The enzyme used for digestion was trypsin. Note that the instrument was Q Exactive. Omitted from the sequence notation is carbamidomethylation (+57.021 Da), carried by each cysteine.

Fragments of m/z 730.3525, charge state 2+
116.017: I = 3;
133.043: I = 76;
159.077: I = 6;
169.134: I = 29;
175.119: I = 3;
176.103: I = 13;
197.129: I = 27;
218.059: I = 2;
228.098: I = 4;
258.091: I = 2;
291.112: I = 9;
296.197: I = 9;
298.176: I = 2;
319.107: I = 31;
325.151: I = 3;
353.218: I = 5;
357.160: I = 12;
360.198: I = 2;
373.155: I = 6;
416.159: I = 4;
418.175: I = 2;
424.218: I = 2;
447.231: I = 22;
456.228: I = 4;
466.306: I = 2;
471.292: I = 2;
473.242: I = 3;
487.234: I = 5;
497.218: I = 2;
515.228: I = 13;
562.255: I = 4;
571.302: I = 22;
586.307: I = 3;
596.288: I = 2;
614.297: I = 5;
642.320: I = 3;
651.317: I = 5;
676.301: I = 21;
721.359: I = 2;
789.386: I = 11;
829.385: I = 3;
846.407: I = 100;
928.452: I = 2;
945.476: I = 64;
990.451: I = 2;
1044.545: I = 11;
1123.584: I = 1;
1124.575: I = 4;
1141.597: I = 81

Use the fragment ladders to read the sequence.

A neutral mass of 1458.690 Da follows from the precursor at m/z 730.3525 with charge 2+.

Stepping through the y ions from the C-terminus, beginning from water plus a proton (19.018):
y1 175.119: +156.101 = R
y 360.198: +185.079 = a gap consistent with A + N, or G + Q
y 447.231: +87.033 = S
y 562.255: +115.024 = D
y 676.301: +114.046 = N
y 789.386: +113.085 = L/I
y 846.407: +57.021 = G
y 945.476: +99.069 = V
y 1044.545: +99.069 = V
y 1141.597: +97.052 = P
From the final y ion to the full peptide (MH+): 318.10 = a gap (residues unknown)

b-ion series, N-terminus onward, starting at 1.007 (a proton):
b2 159.077: +158.070 = a gap consistent with A + S, or G + T
b3 319.107: +160.030 = C(+57.02)
b4 416.159: +97.052 = P
b5 515.228: +99.069 = V
b6 614.297: +99.069 = V

Together the steps give {158.070}CPVVGLNDS{185.079}R, with each open stretch written as its mass. L is written for L/I.

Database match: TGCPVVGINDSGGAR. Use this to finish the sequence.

158.070 Da is TG, whose residues add up to 158.069.
185.079 Da is GGA, whose residues add up to 185.080.
Peptide mass: 1458.689 Da (calculated).

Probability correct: 99%
Annotation: y1 175.119 | y4 360.198 | y5 447.231 | y6 562.255 | y7 676.301 | y8 789.386 | y9 846.407 | y10 945.476 | y10 2+ 473.242 | y11 1044.545 | y12 1141.597 | y12 2+ 571.302 | y13 2+ 651.317 | b2 159.077 | b3 319.107 | b4 416.159 | b5 515.228 | b6 614.297 | y9-NH3 829.385 | y10-NH3 928.452 | y12-H2O 1123.584 | y12-NH3 1124.575 | b5-H2O 497.218 | b6-H2O 596.288 | a3 291.112 | a5 487.234 | a6 586.307 | internal PV-CO 169.134 | internal PV 197.129 | internal GC 218.059 | internal CP 258.091 | internal PVV 296.197 | internal PVVG 353.218 | internal CPV 357.160 | internal CPVV 456.228 | internal PVVGI 466.306 | imm. C(cam) 133.043